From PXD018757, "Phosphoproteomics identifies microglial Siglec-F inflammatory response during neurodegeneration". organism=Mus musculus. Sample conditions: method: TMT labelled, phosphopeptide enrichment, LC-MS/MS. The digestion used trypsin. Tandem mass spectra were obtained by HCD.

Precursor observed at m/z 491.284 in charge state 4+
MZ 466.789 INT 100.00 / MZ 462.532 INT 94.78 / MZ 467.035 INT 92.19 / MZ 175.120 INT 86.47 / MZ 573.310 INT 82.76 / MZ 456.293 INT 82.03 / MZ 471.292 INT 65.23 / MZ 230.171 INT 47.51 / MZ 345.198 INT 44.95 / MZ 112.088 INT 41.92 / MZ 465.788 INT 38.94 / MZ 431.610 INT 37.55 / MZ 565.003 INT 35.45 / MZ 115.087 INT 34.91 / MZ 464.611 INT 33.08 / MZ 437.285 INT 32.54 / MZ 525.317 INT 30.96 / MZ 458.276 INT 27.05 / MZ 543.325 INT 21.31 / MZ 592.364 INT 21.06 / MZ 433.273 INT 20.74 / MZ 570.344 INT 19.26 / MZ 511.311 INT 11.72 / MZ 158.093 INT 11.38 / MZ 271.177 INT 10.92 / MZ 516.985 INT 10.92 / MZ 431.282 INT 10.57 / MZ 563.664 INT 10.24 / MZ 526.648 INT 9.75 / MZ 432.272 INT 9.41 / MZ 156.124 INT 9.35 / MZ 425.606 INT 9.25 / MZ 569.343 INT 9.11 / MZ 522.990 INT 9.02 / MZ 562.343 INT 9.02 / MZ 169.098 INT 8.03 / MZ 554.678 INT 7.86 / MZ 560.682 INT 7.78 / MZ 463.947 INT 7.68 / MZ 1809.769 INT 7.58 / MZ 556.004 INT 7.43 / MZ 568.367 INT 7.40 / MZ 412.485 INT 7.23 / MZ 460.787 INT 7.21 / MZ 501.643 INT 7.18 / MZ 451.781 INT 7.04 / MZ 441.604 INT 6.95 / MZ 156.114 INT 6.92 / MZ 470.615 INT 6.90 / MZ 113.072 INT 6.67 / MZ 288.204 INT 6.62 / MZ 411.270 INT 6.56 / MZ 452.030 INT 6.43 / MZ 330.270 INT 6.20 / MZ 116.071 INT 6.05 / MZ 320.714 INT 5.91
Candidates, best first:
#1 [+229.1629]-DLDK[+229.1629]PRRS[+79.9663]PALR - very high, 99%
Mods: a TMT 6/10/11-plex tag on the N-terminus, a TMT 6/10/11-plex tag on K4 and phosphorylation on S8
Molecular formula: C76[13C]8H147N24[15N]2O25P
Matched intensity: 46%
Bonds covered: 7 of 11
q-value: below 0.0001
From protein: Pre-mRNA-splicing factor 38A (Prpf38a, Q4FK66)
Location: 219-230
Taxon: Mus musculus
Precursor neutral mass: 1961.107 Da
Order not shown by the fragments: L2-D3, P5-R6, R7-S8, P9-A10
Annotated peaks: 112.088 imm R-NH3, 158.093 y(1)-NH3, 169.098 int. PA, 175.120 y(1), 230.171 cleaved tag, 271.177 y(2)-NH3, 288.204 y(2), 345.198 b(1), 456.293 y(4), 465.788 b(4)(2+), 466.789 p-H3PO4(4+), 525.317 y(5)-H3PO4, 570.344 int. DK[+229.1629]P, 573.310 b(3), 592.364 b(6)(2+)